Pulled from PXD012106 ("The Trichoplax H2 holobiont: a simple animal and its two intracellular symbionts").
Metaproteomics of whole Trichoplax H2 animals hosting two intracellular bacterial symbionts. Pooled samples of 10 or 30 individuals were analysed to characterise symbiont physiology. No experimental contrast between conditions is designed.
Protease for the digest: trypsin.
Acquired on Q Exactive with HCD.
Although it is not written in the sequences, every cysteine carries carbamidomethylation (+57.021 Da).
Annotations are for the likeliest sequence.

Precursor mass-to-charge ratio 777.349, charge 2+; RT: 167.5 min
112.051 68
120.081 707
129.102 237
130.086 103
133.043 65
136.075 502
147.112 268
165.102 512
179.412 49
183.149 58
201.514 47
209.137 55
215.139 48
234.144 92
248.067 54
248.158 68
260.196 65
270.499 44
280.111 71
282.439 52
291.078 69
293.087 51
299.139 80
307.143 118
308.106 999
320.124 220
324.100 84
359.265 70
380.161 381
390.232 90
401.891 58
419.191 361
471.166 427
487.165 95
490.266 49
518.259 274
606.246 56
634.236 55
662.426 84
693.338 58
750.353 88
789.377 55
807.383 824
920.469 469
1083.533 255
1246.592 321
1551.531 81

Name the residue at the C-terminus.
Lysine, symbol K.

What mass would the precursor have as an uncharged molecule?
(m/z − 1.00728) × 2 = 1552.683 Da.

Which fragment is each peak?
[(147.112, "y1+"), (248.158, "y2+"), (390.232, "y4+"), (693.338, "y7+"), (750.353, "y8+"), (807.383, "y9+"), (920.469, "y10+"), (1083.533, "y11+"), (1246.592, "y12+"), (308.106, "b2+"), (471.166, "b3+"), (634.236, "b4+"), (129.102, "y1-H2O+"), (130.086, "y1-NH3+"), (789.377, "y9-H2O+"), (280.111, "a2+"), (324.100, "int CY"), (487.165, "int CYY"), (120.081, "imm. F"), (133.043, "imm. C(cam)"), (136.075, "imm. Y")]

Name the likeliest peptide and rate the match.
1) FCYYLGGTSDAATK	0.99

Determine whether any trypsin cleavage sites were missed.
No, none.

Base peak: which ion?
m/z 308.106: b2+, the first 2 residues (FC), charge 1+.

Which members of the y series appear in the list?
y1, y2, y4, y7, y8, y9, y10, y11 and y12.

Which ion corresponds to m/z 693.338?
mz=693.338; ion=y7+; description=the last 7 residues (TSDAATK), charge 1+